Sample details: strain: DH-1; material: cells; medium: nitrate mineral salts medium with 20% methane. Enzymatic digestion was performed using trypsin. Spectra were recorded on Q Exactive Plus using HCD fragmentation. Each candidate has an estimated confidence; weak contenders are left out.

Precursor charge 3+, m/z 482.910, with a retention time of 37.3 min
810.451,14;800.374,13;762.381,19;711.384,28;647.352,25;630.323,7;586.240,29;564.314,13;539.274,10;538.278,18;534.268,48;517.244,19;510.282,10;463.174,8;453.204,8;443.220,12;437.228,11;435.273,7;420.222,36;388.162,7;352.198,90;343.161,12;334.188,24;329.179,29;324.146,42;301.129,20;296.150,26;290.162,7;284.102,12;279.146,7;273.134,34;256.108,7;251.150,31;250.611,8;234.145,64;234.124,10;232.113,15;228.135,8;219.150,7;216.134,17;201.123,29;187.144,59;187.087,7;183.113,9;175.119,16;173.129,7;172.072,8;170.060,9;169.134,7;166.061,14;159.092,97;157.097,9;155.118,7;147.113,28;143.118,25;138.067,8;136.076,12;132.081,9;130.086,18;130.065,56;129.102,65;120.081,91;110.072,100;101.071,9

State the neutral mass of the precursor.
Neutral mass: 1445.708 Da; formula: (m/z − 1.00728) × 3.

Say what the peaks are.
* 147.113 = y1 +K
* 234.145 = y2 +S
* 420.222 = y3 +W
* 534.268 = y4 +N
* 647.352 = y5 +L
* 762.381 = y6 +D
* 352.198 = b3 +TIH
* 538.278 = b4 +W
* 800.374 = b6 +FD
* 129.102 = y1-H2O
* 130.086 = y1-NH3
* 216.134 = y2-H2O
* 517.244 = y4-NH3
* 630.323 = y5-NH3
* 334.188 = b3-H2O
* 187.144 = a2
* 510.282 = a4
* 228.135 = internal LN
* 251.150 = internal IH
* 273.134 = internal NW-CO
* 296.150 = internal HW-CO
* 301.129 = internal NW
* 324.146 = internal HW
* 343.161 = internal DLN
* 388.162 = internal NWS
* 437.228 = internal IHW
* 586.240 = internal HWFD
* 110.072 = Imm-H
* 120.081 = Imm-F
* 159.092 = Imm-W

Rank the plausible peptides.
TIHWFDLNWSK
Confidence in the match: 99%
Likely co-fragmented peptide: GVVFEFLR/2 at m/z 483.77, with b2 157.097, y1 175.119, y3 435.273, y4 564.314, y5 711.384, y6 810.451